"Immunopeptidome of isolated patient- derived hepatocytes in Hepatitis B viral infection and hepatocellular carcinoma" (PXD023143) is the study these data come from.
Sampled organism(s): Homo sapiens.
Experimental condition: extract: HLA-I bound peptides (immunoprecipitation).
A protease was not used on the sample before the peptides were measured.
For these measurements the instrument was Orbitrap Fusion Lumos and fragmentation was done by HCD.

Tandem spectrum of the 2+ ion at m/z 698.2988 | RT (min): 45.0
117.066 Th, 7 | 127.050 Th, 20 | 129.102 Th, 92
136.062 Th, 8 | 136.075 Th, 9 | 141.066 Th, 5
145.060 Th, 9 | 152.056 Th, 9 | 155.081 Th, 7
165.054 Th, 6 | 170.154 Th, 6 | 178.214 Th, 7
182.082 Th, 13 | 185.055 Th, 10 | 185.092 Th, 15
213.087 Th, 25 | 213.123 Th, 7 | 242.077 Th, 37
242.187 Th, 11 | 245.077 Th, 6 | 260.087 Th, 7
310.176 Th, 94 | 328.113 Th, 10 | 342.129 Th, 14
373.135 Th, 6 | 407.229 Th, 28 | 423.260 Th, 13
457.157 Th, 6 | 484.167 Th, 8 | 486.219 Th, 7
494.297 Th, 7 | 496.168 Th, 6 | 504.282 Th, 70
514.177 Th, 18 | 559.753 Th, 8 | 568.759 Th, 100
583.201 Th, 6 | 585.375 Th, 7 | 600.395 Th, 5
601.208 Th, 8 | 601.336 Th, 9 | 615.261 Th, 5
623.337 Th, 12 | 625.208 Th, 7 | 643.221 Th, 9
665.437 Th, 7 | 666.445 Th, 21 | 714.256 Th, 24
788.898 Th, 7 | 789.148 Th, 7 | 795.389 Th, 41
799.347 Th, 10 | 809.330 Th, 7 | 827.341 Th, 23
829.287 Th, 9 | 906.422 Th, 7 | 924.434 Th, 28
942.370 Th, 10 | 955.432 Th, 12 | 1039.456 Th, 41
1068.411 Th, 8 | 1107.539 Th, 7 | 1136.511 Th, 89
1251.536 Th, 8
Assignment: GSDPDEGDEALKY
P(correct): 99%
PTMs: none
Share of listed intensity explained: 60%
Cleavages seen: 10 of 12
Source protein: Inositol 1,4,5-trisphosphate-gated calcium channel ITPR2 (ITPR2, Q14571)
Location: 2129-2141
Organism: Homo sapiens
Precursor neutral mass: 1394.583 Da
Peak labels: 182.082 (y1) | 310.176 (y2) | 423.260 (y3) | 494.297 (y4) | 623.337 (y5) | 795.389 (y7) | 924.434 (y8) | 1039.456 (y9) | 1136.511 (y10) | 568.759 (y10++) | 1251.536 (y11) | 145.060 (b2) | 260.087 (b3) | 601.208 (b6) | 906.422 (y8-H2O) | 559.753 (y10-H2O++) | 127.050 (b2-H2O) | 242.077 (b3-H2O) | 583.201 (b6-H2O) | 1068.411 (b11-H2O) | 117.066 (a2) | 185.092 (internal DP-CO) | 213.087 (internal DP) | 242.187 (internal LK) | 245.077 (internal DE) | 328.113 (internal DPD) | 342.129 (internal PDE) | 373.135 (internal GDEA) | 457.157 (internal DPDE) | 514.177 (internal PDEGD) | 643.221 (internal PDEGDE) | 136.075 (Y immonium)